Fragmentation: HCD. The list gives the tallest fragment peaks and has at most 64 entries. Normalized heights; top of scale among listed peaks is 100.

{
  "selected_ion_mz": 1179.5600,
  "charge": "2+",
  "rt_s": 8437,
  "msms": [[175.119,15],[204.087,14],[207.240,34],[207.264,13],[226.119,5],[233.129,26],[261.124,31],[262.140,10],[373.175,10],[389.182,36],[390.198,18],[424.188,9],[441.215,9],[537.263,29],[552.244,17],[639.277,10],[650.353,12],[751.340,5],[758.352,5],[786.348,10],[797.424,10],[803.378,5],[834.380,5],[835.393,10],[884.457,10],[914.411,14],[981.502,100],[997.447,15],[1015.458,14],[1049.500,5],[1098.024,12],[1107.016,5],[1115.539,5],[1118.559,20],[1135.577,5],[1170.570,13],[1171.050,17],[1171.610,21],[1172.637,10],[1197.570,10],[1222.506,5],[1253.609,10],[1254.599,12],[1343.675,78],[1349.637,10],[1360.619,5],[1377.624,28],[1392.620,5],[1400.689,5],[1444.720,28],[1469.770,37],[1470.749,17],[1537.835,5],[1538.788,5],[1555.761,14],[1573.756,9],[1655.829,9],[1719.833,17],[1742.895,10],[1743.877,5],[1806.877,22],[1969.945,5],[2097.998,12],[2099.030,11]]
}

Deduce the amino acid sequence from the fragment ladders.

A neutral mass of 2357.105 Da follows from the precursor at m/z 1179.5600 with charge 2+.

The y ions, taken from the C-terminus, build up from water plus a proton (19.018):
y2 262.140: +243.122 = possibly D + K, or R + S
y3 390.198: +128.058 = Q
y4 537.263: +147.065 = F
y5 650.353: +113.090 = L/I
y6 797.424: +147.071 = F
y7 884.457: +87.033 = S
y8 981.502: +97.045 = P
y9 1118.559: +137.057 = H
y11 1343.675: +225.116 = possibly P + Q
y12 1444.720: +101.045 = T
y14 1719.833: +275.113 = possibly F + Q, or K + M(+15.99), or M(+15.99) + Q
y15 1806.877: +87.044 = S
y17 2097.998: +291.121 = possibly Q + Y
From: last y ion; to: whole peptide (MH+); difference: 260.11 = possibly L/I + M(+15.99), or P + Y

b series, reading in from the N-terminus, initial value a proton (1.007):
b2 261.124: +260.117 = possibly L/I + M(+15.99), or P + Y
b3 424.188: +163.064 = Y
b4 552.244: +128.056 = Q
b5 639.277: +87.033 = S
b6 786.348: +147.071 = F
b7 914.411: +128.063 = Q
b8 1015.458: +101.047 = T
b 1377.624: +362.166 = unidentified residues

Reading, N- to C-terminus: <260.117>YQSFQT<225.116>HPSFLFQ<243.122> (unresolved stretches are given as masses). L = Leu or Ile.

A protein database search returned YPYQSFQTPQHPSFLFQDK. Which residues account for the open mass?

260.117: YP, 260.116 by calculation
225.116: PQ, 225.111 by calculation
243.122: DK, 243.122 by calculation
Its calculated mass is 2357.112 Da, and the precursor gives 2357.105.

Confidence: very strong, 99%
Assigned peaks:
226.119: internal PQ
233.129: a2
261.124: b2
262.140: y2
373.175: y3-NH3
389.182: internal PYQ
390.198: y3
424.188: b3
537.263: y4
552.244: b4
639.277: b5
650.353: y5
751.340: internal PYQSFQ
758.352: a6
786.348: b6
797.424: y6
884.457: y7
914.411: b7
981.502: y8
997.447: b8-H2O
1015.458: b8
1049.500: y17(2+)
1098.024: y18(2+)
1118.559: y9
1170.570: prec-H2O(2+)
1171.050: prec-NH3(2+)
1343.675: y11
1349.637: a11
1377.624: b11
1444.720: y12
1555.761: y13-NH3
1719.833: y14
1806.877: y15
2097.998: y17